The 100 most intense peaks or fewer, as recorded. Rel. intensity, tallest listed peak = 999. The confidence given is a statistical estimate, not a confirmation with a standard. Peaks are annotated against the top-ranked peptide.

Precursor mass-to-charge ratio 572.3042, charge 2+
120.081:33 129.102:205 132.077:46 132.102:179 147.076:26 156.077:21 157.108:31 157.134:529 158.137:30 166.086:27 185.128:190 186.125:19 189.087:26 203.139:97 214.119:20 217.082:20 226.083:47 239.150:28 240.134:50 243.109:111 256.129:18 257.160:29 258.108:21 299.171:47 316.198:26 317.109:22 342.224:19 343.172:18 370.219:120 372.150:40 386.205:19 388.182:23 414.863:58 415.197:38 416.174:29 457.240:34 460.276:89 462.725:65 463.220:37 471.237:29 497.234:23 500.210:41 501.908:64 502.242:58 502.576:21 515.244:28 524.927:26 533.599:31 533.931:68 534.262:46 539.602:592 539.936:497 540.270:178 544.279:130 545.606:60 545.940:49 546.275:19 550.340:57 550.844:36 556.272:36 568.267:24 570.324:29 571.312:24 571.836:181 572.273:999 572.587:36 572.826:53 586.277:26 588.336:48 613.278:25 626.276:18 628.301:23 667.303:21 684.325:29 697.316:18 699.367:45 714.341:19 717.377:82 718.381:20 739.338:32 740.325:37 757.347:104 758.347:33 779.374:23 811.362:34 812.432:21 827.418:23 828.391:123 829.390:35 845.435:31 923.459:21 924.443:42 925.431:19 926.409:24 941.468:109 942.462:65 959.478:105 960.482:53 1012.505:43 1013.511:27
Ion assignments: a2 (157.134), b2 (185.128), y1 (132.102), b8 (941.468), y8 (959.478), y2 (203.139), y4 (460.276), y6 (717.377), b8-NH3^2 (462.725), y8 isotope (960.482), y5 (588.336), b3 (299.171), y6-H2O (699.367), b9 (1012.505), b8-NH3 (924.443), internal NQEQ (500.210), internal NQE (372.150), b5 (556.272), internal QKEA (457.240), y7 (845.435), a2 isotope (158.137), y5-H2O (570.324), b8^2 (471.237), b6 (684.325), internal EQKE (515.244), b9 isotope (1013.511), y7-H2O (827.418), b6-NH3 (667.303), b7 (812.432), b8-H2O (923.459), y6 isotope (718.381), internal EQK (386.205)
Best match: AINQEQKEAL
Reliability: 99%
Alternatives: none close
Mods: none
Calculated mass: 1142.5932 Da
Precursor error: +0.6 ppm
Explained intensity: 30%
Backbone bonds with an ion: 8 of 9
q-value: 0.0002
Protein: Small ribosomal subunit protein mS39 (PTCD3, Q96EY7)
Position in protein: 654-663
Species: Homo sapiens
Precursor neutral mass: 1142.594 Da
Order not shown by the fragments: A1-I2

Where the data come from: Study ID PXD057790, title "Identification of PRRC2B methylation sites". The material is from Homo sapiens. The study asks whether arginines in the RG-rich regions of the human RNA-binding protein PRRC2B are methylated. HA-tagged PRRC2B was immunoprecipitated from transfected HEK 293T cells, digested with chymotrypsin and analysed by LC-MS/MS to map methylated arginines. Conditions of this sample: strain: HEK 293T; extract: chymotrypsin digest. Proteolysis was carried out with chymotrypsin. Setup: Q Exactive, HCD.